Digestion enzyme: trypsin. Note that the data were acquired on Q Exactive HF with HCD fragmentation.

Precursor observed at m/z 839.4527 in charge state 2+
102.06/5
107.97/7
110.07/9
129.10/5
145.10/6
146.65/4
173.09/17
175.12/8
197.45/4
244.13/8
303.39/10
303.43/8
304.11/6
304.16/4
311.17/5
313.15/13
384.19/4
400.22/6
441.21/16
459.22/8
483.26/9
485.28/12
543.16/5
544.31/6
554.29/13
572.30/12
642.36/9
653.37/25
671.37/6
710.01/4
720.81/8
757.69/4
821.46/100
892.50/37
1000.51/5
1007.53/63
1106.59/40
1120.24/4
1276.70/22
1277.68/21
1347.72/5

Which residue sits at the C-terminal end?
Arginine, R.

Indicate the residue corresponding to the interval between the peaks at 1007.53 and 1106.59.
The gap amounts to 99.06; the matching residue is valine (V) at residue mass 99.07.

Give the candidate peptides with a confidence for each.
TAASAGLVDAPAPAPAAAR
Certainty: 0.99

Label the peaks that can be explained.
821.46 = y9, 1007.53 = y11, 1106.59 = y12, 892.50 = y10, 653.37 = y7, 1276.70 = y14, 173.09 = b2, 441.21 = b6-18, 554.29 = b7-18, 313.15 = b4-18, 485.28 = y5, 572.30 = b7, 175.12 = y1, 459.22 = b6, 244.13 = b3, 145.10 = a2, 671.37 = b8, 544.31 = a7, 311.17 = int APAA, 384.19 = b5-18

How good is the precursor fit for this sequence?
Since the calculated m/z is 839.4496, the error works out to +3.7 ppm.

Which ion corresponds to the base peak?
For m/z 821.46, the assignment is y9: the last 9 residues (PAPAPAAAR), charge 1+.